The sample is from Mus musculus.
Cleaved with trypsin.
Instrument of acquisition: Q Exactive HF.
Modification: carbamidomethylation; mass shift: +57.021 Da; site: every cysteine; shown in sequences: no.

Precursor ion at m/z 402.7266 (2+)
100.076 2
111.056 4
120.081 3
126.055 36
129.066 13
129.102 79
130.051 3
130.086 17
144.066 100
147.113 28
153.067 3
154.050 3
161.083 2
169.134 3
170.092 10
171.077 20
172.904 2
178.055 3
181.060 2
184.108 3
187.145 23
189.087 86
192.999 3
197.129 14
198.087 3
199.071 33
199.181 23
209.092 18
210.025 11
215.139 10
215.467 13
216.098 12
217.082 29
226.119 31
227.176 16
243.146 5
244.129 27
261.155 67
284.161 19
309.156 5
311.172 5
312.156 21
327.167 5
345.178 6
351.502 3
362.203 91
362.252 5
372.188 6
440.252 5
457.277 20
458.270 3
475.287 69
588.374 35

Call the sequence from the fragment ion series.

Given a precursor m/z of 402.7266 and a charge of 2+, the neutral mass equals 803.439 Da.

y series from the C-terminal end, starting value H2O + H+ (19.018):
y1 147.113: +128.095 = K
y2 261.155: +114.042 = N
y3 362.203: +101.048 = T
y4 475.287: +113.084 = L/I
y5 588.374: +113.087 = L/I
Subtracting the last y ion from MH+: 216.07 = a gap that fits D + T, or E + S (order open)

These singly charged ions give only part of the sequence: <216.07>LLTNK. L is written for L/I.

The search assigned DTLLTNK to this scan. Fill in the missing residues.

- DT: calculated 216.075, observed 216.07
Calculated mass 803.439 Da; observed 803.439 Da.

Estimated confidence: very high, 98%
Assigned peaks:
- 362.203: y3
- 189.087: a2
- 129.102: y1-H2O
- 475.287: y4
- 261.155: y2
- 588.374: y5
- 199.071: b2-H2O
- 217.082: b2
- 147.113: y1
- 244.129: y2-NH3
- 199.181: int LL-CO
- 187.145: int TL-CO
- 312.156: b3-H2O
- 457.277: y4-H2O
- 130.086: y1-NH3
- 227.176: int LL
- 197.129: int TL-H2O
- 216.098: int TN
- 215.139: int TL
- 345.178: y3-NH3
- 243.146: y2-H2O
- 198.087: int TN-H2O